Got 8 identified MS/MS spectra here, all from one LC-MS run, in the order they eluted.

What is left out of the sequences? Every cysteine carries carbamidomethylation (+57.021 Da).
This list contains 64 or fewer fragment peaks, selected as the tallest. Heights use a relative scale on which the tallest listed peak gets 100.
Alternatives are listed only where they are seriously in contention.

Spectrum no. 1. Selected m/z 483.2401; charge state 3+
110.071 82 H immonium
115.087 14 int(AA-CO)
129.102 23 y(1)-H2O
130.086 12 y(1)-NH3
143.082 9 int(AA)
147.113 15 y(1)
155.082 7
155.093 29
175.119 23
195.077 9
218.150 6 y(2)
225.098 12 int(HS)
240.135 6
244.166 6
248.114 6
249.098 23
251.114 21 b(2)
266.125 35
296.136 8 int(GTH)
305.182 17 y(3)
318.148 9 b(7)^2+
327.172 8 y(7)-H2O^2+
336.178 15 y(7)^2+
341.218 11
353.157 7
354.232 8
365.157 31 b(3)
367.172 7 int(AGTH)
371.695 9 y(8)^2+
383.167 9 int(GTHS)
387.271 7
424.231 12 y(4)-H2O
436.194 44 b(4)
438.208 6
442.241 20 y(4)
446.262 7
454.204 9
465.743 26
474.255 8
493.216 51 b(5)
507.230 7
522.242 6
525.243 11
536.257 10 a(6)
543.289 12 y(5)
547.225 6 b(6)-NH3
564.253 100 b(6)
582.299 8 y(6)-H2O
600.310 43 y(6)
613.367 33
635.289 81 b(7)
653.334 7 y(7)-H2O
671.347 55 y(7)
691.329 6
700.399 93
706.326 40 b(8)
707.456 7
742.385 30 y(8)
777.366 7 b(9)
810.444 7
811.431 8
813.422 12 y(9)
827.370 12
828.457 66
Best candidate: [Acetyl]-AHNAGAAAAAGTHSAK - 0.99
Elemental formula: C59H94N22O21; Precursor mass error: +1.4 ppm; Bonds covered: 14 of 15; From protein: AT-rich interactive domain-containing protein 1B (ARID1B, Q8NFD5)

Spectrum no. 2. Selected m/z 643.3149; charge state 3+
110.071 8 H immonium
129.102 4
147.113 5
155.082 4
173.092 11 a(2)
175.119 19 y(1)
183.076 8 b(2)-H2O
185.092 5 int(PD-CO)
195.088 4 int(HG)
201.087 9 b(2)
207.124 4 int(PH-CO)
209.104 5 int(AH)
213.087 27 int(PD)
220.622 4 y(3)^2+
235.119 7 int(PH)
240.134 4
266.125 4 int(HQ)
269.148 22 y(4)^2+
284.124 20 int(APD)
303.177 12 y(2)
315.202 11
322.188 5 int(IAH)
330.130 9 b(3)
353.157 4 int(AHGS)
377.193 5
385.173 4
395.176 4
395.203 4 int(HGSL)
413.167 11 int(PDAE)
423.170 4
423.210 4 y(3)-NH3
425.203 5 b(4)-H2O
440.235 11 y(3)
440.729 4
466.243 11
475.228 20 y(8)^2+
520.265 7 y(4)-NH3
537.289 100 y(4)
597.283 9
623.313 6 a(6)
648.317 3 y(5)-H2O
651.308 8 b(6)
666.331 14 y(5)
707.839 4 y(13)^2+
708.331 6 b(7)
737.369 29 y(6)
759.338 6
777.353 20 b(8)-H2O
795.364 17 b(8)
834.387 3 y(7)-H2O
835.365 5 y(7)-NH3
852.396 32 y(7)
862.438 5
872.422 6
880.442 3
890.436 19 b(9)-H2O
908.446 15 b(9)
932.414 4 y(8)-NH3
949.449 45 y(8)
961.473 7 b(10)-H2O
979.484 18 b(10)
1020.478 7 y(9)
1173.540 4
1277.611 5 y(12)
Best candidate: EAEIAHGSLAPDAEPHQR - 0.99
Elemental formula: C81H126N26O29; Precursor mass error: +2.3 ppm; Bonds covered: 15 of 17; From protein: EKC/KEOPS complex subunit LAGE3 (LAGE3, Q14657)

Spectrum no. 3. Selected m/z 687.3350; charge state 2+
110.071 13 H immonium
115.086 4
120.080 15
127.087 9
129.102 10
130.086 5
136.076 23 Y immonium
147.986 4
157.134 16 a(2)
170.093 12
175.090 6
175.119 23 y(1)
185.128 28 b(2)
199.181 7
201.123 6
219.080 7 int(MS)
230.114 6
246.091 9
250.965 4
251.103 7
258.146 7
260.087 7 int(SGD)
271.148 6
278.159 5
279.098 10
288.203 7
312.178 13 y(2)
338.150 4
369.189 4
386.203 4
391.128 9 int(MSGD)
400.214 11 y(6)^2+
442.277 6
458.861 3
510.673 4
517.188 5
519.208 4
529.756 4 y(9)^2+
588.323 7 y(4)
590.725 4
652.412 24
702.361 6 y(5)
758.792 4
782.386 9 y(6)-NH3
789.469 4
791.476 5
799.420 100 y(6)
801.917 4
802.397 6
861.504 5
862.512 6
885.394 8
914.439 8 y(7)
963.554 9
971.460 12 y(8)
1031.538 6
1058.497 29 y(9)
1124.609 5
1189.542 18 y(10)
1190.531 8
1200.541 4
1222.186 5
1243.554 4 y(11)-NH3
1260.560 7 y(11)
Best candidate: LAMSGDPNYLHR - 0.99
Elemental formula: C59H92N18O18S; Precursor mass error: -0.2 ppm; Bonds covered: 10 of 11; From protein: Serine/threonine-protein phosphatase 2A 65 kDa regulatory subunit A alpha isoform (PPP2R1A, P30153)

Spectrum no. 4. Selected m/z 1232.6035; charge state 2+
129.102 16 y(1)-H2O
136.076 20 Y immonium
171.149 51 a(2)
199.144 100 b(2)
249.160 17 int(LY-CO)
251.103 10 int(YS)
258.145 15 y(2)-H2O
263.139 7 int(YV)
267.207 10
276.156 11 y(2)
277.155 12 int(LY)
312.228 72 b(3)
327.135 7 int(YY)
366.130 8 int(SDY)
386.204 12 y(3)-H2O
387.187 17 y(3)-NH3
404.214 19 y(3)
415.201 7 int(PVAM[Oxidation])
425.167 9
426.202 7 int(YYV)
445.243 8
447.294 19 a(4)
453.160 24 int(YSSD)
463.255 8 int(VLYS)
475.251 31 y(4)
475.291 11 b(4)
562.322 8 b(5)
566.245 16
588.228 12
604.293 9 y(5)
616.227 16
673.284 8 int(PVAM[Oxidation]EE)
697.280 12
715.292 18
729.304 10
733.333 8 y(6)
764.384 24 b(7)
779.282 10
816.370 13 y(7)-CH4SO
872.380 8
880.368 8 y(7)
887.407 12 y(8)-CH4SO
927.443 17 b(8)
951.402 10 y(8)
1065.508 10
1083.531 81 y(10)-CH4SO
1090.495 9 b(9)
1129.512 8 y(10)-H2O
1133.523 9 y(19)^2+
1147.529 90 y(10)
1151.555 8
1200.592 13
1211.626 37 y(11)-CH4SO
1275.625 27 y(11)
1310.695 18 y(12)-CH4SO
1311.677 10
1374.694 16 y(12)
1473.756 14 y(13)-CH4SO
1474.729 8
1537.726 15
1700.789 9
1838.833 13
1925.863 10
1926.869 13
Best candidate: VVLYSSDYYVKPVAM[Oxidation]EEAQEK - 0.99
Elemental formula: C111H170N24O37S; Precursor mass error: +1.8 ppm; Bonds covered: 16 of 20; From protein: S-arrestin (SAG, P10523)

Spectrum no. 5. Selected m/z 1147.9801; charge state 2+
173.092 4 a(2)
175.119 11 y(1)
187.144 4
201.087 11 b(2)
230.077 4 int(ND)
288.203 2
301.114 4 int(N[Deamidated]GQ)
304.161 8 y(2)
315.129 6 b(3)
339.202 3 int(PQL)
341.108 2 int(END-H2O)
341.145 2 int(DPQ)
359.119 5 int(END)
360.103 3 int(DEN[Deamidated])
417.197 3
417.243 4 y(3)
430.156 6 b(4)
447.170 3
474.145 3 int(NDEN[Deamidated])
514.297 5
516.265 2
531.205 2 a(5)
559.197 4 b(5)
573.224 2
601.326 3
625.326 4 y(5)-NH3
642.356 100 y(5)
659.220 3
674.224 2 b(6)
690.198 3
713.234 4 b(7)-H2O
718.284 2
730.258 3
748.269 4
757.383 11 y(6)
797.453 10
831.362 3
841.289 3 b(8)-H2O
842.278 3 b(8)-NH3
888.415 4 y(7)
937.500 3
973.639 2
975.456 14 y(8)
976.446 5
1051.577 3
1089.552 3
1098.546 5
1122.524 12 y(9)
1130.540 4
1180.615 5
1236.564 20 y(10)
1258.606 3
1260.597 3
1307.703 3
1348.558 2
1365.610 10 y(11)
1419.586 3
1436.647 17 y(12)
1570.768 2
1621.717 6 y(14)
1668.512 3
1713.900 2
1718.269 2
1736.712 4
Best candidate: AENDEN[Deamidated]GQAENFSMDPQLER - 0.99
Elemental formula: C92H139N27O40S; Precursor mass error: +2.7 ppm; Bonds covered: 16 of 19; From protein: Dynamin-3 (DNM3, Q9UQ16)

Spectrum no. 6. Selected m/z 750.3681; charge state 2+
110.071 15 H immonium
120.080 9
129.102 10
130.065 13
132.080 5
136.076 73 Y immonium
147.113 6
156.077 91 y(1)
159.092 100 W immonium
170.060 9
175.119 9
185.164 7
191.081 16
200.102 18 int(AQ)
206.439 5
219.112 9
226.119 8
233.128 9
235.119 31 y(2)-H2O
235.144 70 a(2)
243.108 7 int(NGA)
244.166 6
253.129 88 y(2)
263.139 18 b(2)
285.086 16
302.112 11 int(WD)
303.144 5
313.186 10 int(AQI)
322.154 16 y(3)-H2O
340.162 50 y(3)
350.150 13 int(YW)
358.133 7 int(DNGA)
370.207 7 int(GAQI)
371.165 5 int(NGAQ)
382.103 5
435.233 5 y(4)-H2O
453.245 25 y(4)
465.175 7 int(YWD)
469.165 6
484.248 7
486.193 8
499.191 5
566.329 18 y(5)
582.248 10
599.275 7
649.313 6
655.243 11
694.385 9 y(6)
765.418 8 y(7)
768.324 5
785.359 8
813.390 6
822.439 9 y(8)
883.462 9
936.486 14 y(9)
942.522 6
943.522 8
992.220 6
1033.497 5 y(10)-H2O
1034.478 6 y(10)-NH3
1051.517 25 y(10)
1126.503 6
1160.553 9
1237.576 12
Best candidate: VYWDNGAQIISPH - 0.99
Elemental formula: C69H98N18O20; Precursor mass error: +0.8 ppm; Bonds covered: 11 of 12; From protein: Phosphopentomutase (PGM2, Q96G03)

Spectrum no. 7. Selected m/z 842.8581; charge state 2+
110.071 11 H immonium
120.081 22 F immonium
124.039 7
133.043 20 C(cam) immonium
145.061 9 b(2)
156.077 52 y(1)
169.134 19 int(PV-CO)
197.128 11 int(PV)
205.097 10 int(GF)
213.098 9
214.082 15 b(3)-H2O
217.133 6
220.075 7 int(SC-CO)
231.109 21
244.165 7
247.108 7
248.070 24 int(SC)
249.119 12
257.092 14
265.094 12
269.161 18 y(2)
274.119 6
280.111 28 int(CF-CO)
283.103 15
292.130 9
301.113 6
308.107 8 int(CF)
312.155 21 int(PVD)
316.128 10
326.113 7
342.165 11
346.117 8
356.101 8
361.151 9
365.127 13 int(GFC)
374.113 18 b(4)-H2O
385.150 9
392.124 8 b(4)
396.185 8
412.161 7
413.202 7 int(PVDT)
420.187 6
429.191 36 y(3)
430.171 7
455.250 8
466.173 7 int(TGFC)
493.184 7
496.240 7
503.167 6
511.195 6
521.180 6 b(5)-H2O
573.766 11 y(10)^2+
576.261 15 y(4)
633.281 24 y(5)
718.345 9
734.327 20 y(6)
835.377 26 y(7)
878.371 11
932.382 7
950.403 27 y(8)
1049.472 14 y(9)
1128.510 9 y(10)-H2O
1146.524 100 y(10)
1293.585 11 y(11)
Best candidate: GSSCFPVDTTGFCLH - 0.99
Elemental formula: C72H105N19O24S2; Precursor mass error: -0.3 ppm; Bonds covered: 12 of 14; From protein: Beta-adducin (ADD2, P35612)

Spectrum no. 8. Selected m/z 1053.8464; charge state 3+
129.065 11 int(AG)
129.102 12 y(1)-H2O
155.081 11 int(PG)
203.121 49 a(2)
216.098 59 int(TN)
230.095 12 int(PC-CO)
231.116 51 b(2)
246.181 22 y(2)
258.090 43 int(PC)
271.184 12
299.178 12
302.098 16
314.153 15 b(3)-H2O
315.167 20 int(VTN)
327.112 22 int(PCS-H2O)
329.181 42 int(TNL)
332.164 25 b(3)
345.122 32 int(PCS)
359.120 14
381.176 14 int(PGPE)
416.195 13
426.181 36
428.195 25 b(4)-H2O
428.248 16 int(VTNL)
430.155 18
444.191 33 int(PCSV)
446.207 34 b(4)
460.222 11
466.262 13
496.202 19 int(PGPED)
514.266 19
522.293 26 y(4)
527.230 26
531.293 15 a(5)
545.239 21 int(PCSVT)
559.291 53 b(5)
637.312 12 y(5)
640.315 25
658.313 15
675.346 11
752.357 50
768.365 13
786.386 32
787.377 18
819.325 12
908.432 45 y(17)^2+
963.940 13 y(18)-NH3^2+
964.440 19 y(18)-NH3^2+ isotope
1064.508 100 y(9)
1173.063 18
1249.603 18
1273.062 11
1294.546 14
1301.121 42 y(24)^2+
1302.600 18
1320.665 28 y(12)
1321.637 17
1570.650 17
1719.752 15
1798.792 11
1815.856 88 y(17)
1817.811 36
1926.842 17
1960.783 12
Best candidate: MVTNLPCSVTLQPGPEDAGKPCGIDFEVK - 0.90
Elemental formula: C136H219N35O45S3; Precursor mass error: +2.8 ppm; Bonds covered: 10 of 28; From protein: Arrestin-C (ARR3, P36575)

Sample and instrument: Biological source: Homo sapiens. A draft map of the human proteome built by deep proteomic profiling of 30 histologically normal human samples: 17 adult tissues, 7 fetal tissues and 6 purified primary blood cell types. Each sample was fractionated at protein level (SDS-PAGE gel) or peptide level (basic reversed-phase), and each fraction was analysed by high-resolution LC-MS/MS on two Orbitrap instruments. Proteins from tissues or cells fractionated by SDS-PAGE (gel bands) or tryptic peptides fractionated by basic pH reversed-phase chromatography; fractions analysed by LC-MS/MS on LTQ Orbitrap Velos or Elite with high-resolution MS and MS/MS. Sample details: clinical group: histologically normal; time: adult; material: retina; extract: basic reversed-phase peptide fractionation; method: basic reversed-phase fractionation, LTQ Orbitrap Elite; fraction: 16. Fragment ions were generated by HCD.